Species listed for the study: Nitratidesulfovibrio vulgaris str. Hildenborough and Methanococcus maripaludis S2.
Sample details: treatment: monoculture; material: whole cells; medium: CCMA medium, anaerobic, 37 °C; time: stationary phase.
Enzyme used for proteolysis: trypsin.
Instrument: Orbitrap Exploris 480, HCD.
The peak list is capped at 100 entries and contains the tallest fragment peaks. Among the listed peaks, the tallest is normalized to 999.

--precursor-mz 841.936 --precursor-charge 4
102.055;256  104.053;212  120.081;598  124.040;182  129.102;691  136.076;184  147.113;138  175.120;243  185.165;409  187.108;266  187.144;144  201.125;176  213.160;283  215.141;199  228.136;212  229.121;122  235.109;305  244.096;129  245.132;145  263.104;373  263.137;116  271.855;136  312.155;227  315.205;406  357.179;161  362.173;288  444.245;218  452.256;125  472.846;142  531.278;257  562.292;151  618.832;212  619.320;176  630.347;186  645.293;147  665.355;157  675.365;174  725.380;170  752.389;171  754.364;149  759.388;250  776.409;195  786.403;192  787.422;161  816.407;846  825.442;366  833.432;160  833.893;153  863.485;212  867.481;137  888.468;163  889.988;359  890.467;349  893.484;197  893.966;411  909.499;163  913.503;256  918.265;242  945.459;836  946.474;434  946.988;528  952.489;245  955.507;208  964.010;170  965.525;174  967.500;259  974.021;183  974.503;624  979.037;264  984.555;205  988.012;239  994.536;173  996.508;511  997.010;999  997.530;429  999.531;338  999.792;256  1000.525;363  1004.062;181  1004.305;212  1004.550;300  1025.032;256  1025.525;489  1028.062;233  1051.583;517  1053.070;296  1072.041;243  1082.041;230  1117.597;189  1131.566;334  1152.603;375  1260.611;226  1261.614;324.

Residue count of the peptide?
31 amino acid residues.

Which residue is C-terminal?
K, lysine.

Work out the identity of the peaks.
y(1) = 147.113, y(3) = 315.205, y(4) = 444.245, y(5) = 531.278, y(6) = 630.347, y(7) = 759.388, y(8) = 816.407, y(9) = 945.459, y(11) = 1131.566, y(12) = 1260.611, b(2)^2 = 129.102, b(9) = 994.536, b(10)^2 = 562.292, b(11)^2 = 618.832, b(12)^2 = 675.365, b(15)^2 = 825.442, b(17)^2 = 946.988, b(18)^2 = 996.508, b(19)^2 = 1053.070, b(20)^2 = 1117.597, b(27)^3 = 974.503, y(2)-17 = 201.125, b(18)-17^2 = 988.012, b(21)-17^2 = 1152.603, Imm-E = 102.055, Imm-F = 120.081, b(18)^2 13C = 997.010, y(12) 13C = 1261.614

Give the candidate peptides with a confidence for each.
KKLSFSSSEEIISNVENVLESVEGEVSEPAK
ID confidence: high